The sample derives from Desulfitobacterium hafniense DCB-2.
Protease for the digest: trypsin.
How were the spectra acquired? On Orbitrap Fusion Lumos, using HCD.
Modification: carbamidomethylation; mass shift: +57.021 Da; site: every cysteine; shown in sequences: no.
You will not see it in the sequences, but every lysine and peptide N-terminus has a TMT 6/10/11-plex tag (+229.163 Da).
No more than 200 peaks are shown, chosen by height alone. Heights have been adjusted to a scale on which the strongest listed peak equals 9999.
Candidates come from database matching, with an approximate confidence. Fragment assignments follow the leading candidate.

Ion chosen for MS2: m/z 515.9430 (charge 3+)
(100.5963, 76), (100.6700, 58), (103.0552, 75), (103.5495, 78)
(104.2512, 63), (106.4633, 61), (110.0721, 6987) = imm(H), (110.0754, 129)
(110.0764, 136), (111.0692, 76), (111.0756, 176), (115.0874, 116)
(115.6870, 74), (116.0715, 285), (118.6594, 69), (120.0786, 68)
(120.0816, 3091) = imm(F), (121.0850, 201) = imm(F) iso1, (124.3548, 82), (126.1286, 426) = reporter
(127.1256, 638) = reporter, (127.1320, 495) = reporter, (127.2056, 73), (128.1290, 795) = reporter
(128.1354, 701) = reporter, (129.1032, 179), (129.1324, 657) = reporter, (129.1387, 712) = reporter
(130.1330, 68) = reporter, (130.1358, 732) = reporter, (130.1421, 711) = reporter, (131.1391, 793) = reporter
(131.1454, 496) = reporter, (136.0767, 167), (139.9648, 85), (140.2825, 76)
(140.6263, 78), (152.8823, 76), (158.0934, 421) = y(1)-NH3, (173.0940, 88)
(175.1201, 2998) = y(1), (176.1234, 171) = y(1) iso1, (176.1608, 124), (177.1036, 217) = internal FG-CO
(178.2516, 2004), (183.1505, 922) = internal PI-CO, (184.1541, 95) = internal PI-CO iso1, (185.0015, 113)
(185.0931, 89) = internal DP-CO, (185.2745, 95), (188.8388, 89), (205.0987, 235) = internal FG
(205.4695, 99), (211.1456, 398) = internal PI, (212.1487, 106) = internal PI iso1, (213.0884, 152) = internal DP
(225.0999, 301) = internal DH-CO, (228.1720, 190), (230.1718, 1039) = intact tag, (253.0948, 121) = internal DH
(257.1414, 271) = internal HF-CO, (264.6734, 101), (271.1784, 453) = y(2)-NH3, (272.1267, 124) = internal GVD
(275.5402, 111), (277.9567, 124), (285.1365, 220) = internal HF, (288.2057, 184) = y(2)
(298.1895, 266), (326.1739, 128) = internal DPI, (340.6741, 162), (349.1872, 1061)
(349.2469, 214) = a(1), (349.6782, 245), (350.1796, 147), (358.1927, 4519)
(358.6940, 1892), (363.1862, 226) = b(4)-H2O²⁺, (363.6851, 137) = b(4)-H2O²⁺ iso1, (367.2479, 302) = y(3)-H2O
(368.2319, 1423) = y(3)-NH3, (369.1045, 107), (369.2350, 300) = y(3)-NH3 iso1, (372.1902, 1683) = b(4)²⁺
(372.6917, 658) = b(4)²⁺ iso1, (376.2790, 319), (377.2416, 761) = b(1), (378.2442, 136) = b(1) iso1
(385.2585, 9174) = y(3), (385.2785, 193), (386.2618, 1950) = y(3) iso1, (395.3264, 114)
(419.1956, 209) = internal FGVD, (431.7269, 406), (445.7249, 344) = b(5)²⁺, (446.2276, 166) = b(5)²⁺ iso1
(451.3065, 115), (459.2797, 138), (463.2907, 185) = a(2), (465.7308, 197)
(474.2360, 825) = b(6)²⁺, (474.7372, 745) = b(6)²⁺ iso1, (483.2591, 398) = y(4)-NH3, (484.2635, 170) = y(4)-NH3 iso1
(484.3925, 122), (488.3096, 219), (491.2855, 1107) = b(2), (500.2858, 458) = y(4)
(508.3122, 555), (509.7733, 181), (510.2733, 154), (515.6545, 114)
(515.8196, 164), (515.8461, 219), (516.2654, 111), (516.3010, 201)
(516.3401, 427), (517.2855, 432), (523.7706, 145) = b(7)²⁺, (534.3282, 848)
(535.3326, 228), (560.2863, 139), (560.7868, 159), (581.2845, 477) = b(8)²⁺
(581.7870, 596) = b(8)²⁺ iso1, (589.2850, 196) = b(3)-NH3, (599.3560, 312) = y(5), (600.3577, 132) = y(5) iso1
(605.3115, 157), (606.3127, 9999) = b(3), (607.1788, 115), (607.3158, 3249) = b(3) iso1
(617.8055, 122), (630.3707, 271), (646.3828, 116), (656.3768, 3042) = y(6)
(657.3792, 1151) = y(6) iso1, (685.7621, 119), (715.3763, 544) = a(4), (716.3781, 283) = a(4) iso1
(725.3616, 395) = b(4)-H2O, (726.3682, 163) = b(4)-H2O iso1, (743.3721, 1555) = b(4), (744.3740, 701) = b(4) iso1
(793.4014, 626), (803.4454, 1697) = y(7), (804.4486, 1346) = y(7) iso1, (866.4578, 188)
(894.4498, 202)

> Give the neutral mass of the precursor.
Take the m/z, subtract 1.00728, multiply what remains by 3, and you get 1544.807 Da.

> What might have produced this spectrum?
FNDHFGVDPIR (prob. 0.99)

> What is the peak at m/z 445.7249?
The peak at m/z 445.7249 belongs to b(5)²⁺, i.e. the first 5 residues (FNDHF), charge 2+.